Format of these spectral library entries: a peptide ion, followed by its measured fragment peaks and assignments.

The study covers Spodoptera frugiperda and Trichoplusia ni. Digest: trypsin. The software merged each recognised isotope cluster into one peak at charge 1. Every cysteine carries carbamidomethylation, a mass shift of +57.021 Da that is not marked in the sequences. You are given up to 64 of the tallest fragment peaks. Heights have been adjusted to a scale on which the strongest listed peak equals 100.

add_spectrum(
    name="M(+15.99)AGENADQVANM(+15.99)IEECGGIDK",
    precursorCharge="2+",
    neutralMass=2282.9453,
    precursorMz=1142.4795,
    ions=[(127.09,12),(129.10,17,"y1-H2O"),(130.09,13,"y1-NH3"),(147.11,25,"y1"),(155.08,12,"b2-CH4SO"),(186.09,18,"internal NA"),(187.07,18,"internal GE"),(191.09,53,"a2"),(212.10,10,"b3-CH4SO"),(217.06,12),(219.08,100,"b2"),(244.09,15,"internal EN"),(262.14,64,"y2"),(275.08,12,"internal CGG"),(276.10,26,"b3"),(301.11,32,"internal GEN"),(315.13,10,"internal ENA"),(333.12,11,"internal ANM(+15.99)"),(341.15,13,"b4-CH4SO"),(343.16,14,"internal DQV"),(360.17,10),(372.15,19,"internal AGEN"),(375.22,12,"y3"),(377.15,11,"a4"),(405.14,35,"b4"),(429.17,14,"internal NADQ"),(432.25,25,"y4"),(438.16,18),(455.19,10,"b5-CH4SO"),(474.17,13),(487.18,12),(489.27,62,"y5"),(502.16,15,"b5-NH3"),(503.19,11),(509.20,22),(515.15,10),(519.19,19,"b5"),(526.23,23,"b6-CH4SO"),(573.20,28,"b6-NH3"),(590.22,25,"b6"),(641.25,9,"b7-CH4SO"),(649.30,82,"y6"),(705.25,19,"b7"),(722.28,10),(760.33,22,"y7-H2O"),(769.31,11,"b8-CH4SO"),(778.34,58,"y7"),(833.32,14),(868.38,10,"b9-CH4SO"),(889.37,17,"y8-H2O"),(907.38,69,"y8"),(915.36,12,"b9-NH3"),(1020.47,38,"y9"),(1103.51,24,"y10-CH4SO"),(1167.50,16,"y10"),(1217.55,37,"y11-CH4SO"),(1281.55,26,"y11"),(1288.58,76,"y12-CH4SO"),(1352.58,53,"y12"),(1387.65,26,"y13-CH4SO"),(1451.65,16,"y13"),(1498.69,13),(1630.73,14,"y15-CH4SO"),(1694.74,10,"y15")]
)
Est. probability: 0.99

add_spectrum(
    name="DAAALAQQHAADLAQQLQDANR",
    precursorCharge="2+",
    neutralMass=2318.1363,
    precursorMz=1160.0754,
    ions=[(110.07,11,"imm H"),(175.12,29,"y1"),(185.13,9,"internal AL"),(187.07,19,"b2"),(200.10,8,"internal AQ"),(209.10,7,"internal HA"),(214.12,8,"internal AAA"),(256.17,9,"internal AAL"),(257.12,9,"internal QQ"),(258.11,79,"b3"),(289.16,10,"y2"),(300.15,11,"internal ADL"),(311.13,8,"b4-H2O"),(327.20,10,"internal AAAL"),(329.15,100,"b4"),(355.16,7),(360.20,82,"y3"),(371.19,11,"internal AADL"),(395.17,7,"internal HAAD"),(397.21,8),(400.18,13),(414.24,11,"a5"),(424.22,11,"b5-H2O"),(442.23,50,"b5"),(475.23,24,"y4"),(513.27,37,"b6"),(536.26,7),(603.28,23,"y5"),(641.32,11,"b7"),(716.37,23,"y6"),(769.38,12,"b8"),(835.40,10),(844.43,21,"y7"),(862.45,12),(878.45,11,"a9"),(906.44,28,"b9"),(949.49,7,"a10"),(955.46,8,"y8-NH3"),(972.48,25,"y8"),(977.48,28,"b10"),(1031.51,7),(1043.52,38,"y9"),(1048.52,14,"b11"),(1156.61,69,"y10"),(1163.55,22,"b12"),(1271.63,34,"y11"),(1276.63,10,"b13"),(1342.67,67,"y12"),(1347.66,8,"b14"),(1413.71,79,"y13"),(1533.74,10,"y14-NH3"),(1550.77,88,"y14"),(1660.81,11,"y15-H2O"),(1661.80,18,"y15-NH3"),(1678.82,21,"y15"),(1788.86,17,"y16-H2O"),(1806.89,13,"y16"),(1860.90,10,"y17-NH3"),(1877.92,37,"y17"),(1991.00,14,"y18"),(2133.08,7,"y20"),(2204.11,9,"y21"),(2302.12,28),(2318.15,25)]
)
Est. probability: 0.99

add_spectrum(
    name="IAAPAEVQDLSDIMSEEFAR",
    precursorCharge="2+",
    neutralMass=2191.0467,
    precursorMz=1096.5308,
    ions=[(120.08,5,"imm F"),(141.10,23,"internal AP-CO"),(157.13,10,"a2"),(159.09,5),(169.10,48,"internal AP"),(175.12,20,"y1"),(183.11,5,"internal LS-H2O"),(185.13,35,"b2"),(186.12,5),(201.09,7,"internal AE"),(201.12,6,"internal LS"),(211.11,4,"internal EV-H2O"),(211.14,4),(228.13,4,"internal VQ"),(229.12,6,"internal EV"),(240.13,13,"internal AAP"),(244.09,4,"internal QD"),(246.16,5,"y2"),(256.17,10,"b3"),(270.14,9),(282.18,6),(298.14,100,"internal PAE"),(311.17,5,"internal AAPA"),(315.17,3),(341.18,4),(343.16,4,"internal VQD"),(353.22,4,"b4"),(357.18,5,"internal EVQ"),(369.18,18,"internal APAE"),(369.21,15),(393.22,13,"y3"),(397.21,44,"internal PAEV"),(411.22,6),(414.24,5),(440.21,6),(468.25,10),(522.27,14,"y4"),(525.26,13),(539.28,8),(541.23,4),(553.30,7,"b6"),(581.33,5),(640.29,20,"internal PAEVQD"),(651.31,5,"y5"),(711.33,4),(738.34,26,"y6"),(753.38,3),(869.38,30,"y7"),(955.44,6),(982.47,46,"y8"),(1184.52,74,"y10"),(1297.61,51,"y11"),(1395.62,5),(1412.64,66,"y12"),(1523.68,42,"y13-NH3"),(1540.69,59,"y13"),(1639.76,45,"y14"),(1750.80,4,"y15-H2O"),(1768.80,7,"y15"),(1769.82,6),(1770.80,5),(1839.86,9,"y16"),(1936.88,4),(1936.90,9,"y17")]
)
Est. probability: 0.99

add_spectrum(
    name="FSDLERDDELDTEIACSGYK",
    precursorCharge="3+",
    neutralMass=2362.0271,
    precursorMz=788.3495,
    ions=[(110.07,3),(120.08,100,"imm F"),(129.10,13,"y1-H2O"),(130.09,8,"y1-NH3"),(133.04,5,"imm C(cam)"),(136.08,8,"imm Y"),(147.11,14,"y1"),(162.09,8),(189.09,4,"internal DT-CO"),(197.13,4),(199.07,8,"internal DT-H2O"),(201.12,4,"internal DL-CO"),(203.10,7,"internal TE-CO"),(207.11,26,"a2"),(213.09,3,"internal TE-H2O"),(215.14,4),(217.08,8,"internal DT"),(229.12,4,"internal DL"),(231.10,11,"internal TE"),(232.07,4,"internal AC"),(235.11,12,"b2"),(305.09,5,"internal CSG"),(310.18,11,"y2"),(312.16,3),(328.11,8,"internal DTE-H2O"),(332.12,7,"b3-H2O"),(346.12,4,"internal DTE"),(350.13,11,"b3"),(367.20,14,"y3"),(435.22,3),(454.23,24,"y4"),(488.21,3),(511.20,4),(614.26,26,"y5"),(629.29,5),(685.30,59,"y6"),(744.31,8),(758.33,5),(798.38,39,"y7"),(831.34,5),(873.35,10),(909.41,4,"y8-H2O"),(927.42,15,"y8"),(960.39,9),(978.41,15,"b8"),(986.44,7),(1028.47,13,"y9"),(1079.46,6,"a9"),(1089.45,5,"b9-H2O"),(1101.47,7),(1107.46,34,"b9"),(1125.48,5,"y10-H2O"),(1143.50,10,"y10"),(1188.50,8),(1192.54,9,"a10"),(1220.54,9,"b10"),(1335.57,18,"b11"),(1418.60,7,"b12-H2O"),(1436.61,4,"b12"),(1547.64,3,"b13-H2O"),(1565.66,5,"b13"),(2128.93,6,"y18"),(2197.96,3,"y19-H2O"),(2216.93,7,"b19")]
)
Est. probability: 0.99